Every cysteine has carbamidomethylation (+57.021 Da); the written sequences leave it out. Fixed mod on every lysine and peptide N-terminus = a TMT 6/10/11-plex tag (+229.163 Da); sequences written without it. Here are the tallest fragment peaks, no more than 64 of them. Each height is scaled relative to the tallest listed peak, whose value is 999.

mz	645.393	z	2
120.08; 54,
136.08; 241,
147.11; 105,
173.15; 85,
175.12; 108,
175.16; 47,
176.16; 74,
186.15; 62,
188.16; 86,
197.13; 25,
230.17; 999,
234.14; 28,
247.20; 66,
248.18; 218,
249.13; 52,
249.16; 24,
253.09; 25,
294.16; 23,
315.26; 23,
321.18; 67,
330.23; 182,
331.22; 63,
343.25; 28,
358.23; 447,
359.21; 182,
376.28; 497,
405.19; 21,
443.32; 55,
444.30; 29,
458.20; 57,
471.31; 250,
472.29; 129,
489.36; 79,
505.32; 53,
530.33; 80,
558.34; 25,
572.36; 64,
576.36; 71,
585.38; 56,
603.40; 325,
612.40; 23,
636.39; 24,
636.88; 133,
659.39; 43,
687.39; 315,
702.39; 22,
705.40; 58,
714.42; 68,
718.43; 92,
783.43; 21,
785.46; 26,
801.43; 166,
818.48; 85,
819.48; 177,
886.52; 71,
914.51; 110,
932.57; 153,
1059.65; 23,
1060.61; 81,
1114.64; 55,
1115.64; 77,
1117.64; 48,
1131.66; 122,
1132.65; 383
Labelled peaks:
| m/z | ion |
|---|---|
| 230.17 | cleaved tag |
| 330.23 | a1 |
| 358.23 | b1 |
| 376.28 | y1 |
| 443.32 | a2 |
| 471.31 | b2 |
| 489.36 | y2 |
| 572.36 | b3 |
| 603.40 | y3 |
| 636.39 | parent-H2O^2 |
| 636.88 | parent-NH3^2 |
| 659.39 | a4 |
| 687.39 | b4 |
| 718.43 | y4 |
| 801.43 | b5 |
| 819.48 | y5 |
| 886.52 | a6 |
| 914.51 | b6 |
| 932.57 | y6 |
Sequence: QLTDNLK
Probability correct: 98%
Alternatives: n/a
Mods: only the fixed ones | Elemental formula: C51[13C]8H102N12[15N]2O17 | Calculated monoisotopic mass: 1288.7756 Da | Cleavages seen: 6 of 6 | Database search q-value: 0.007 | Protein: CD109 antigen (CD109, Q6YHK3) | Residues: 944-950 | Taxon: Homo sapiens | Precursor neutral mass: 1288.771 Da | Stretches of unproven order: none

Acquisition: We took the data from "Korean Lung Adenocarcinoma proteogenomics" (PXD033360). The material is from Homo sapiens. Sample conditions: material: lung tissue; clinical group: never-smoker lung adenocarcinoma without EGFR or ALK alteration; extract: tryptic peptides, high-pH reversed-phase fraction, global proteome; fraction: 24. For digestion, trypsin was used. Fragment spectra were generated by HCD and measured on Q Exactive.